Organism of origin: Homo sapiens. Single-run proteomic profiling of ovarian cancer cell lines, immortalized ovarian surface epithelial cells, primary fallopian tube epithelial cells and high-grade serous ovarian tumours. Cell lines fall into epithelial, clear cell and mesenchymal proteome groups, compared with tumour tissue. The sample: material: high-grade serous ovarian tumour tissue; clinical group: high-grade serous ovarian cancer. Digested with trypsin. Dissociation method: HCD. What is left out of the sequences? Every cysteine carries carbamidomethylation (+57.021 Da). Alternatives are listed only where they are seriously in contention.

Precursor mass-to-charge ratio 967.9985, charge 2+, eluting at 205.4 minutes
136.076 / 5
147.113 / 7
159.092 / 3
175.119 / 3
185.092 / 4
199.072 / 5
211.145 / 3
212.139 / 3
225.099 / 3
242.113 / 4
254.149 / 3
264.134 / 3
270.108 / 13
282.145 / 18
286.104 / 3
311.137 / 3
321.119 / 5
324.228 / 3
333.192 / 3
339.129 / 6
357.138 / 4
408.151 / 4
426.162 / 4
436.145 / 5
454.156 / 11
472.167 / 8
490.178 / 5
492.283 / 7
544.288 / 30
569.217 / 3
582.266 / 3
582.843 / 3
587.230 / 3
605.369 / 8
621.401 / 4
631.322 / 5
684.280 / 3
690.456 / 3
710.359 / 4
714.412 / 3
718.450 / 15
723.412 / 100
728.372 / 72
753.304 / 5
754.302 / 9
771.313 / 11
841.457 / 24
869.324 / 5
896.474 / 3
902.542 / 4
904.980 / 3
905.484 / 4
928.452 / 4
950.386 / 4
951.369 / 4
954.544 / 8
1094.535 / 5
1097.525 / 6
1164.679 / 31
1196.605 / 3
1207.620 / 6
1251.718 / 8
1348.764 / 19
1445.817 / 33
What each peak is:
ion	m/z
y1	147.113
y2	333.192
y5	544.288
y6	631.322
y7	728.372
y8	841.457
y9	954.544
y11	1164.679
y11^2+	582.843
y12	1251.718
y13	1348.764
y14	1445.817
y14^2+	723.412
b5	490.178
b6	587.230
b7	684.280
b8	771.313
b11	1094.535
b12	1207.620
y7-18	710.359
y14-18^2+	714.412
b3-18	270.108
b4-18	357.138
b5-18	472.167
b6-18	569.217
b8-18	753.304
internal PS	185.092
internal PL	211.145
internal SPG	242.113
internal PPS-18	264.134
internal PPS	282.145
internal PLL	324.228
internal PPSPL	492.283
internal PSPGGW	582.266
internal PPSPLL	605.369
internal PSPLLL	621.401
imm(W)	159.092
Matches:
1. EGTSDPPSPLLLPSPGGWK (0.99)
PTMs: none | Chemical formula: C88H135N21O28 | Calculated monoisotopic mass: 1933.9785 Da | Precursor mass error: +2.0 ppm | Explained intensity: 79% | Bonds covered: 11 of 18 | From protein: RBBP8 N-terminal-like protein (RBBP8NL, Q8NC74) | Location: 138-156 | Protein's organism: Homo sapiens | Precursor neutral mass: 1933.982 Da